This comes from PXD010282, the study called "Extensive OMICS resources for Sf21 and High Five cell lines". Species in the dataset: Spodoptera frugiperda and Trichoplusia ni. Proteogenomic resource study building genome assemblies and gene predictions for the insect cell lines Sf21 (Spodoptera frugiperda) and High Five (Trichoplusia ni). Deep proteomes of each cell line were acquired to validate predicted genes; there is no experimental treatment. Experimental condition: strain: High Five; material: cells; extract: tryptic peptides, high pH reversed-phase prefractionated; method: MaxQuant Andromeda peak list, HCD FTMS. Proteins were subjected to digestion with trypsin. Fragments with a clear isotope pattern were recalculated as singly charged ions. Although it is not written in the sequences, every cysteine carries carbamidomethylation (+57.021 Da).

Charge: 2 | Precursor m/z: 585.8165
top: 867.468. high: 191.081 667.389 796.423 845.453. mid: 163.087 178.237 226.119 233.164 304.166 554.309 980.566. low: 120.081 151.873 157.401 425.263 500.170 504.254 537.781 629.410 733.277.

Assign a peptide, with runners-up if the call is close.
[Carbamyl]-FIAELEHLR, high

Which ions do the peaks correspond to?
y7 (867.468) | y6 (796.423) | y5 (667.389) | b1 (191.081) | b2 (304.166) | a1 (163.087) | y4 (554.309) | y8 (980.566) | imm(F) (120.081) | y3 (425.263) | b4 (504.254)

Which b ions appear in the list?
b1, b2 and b4.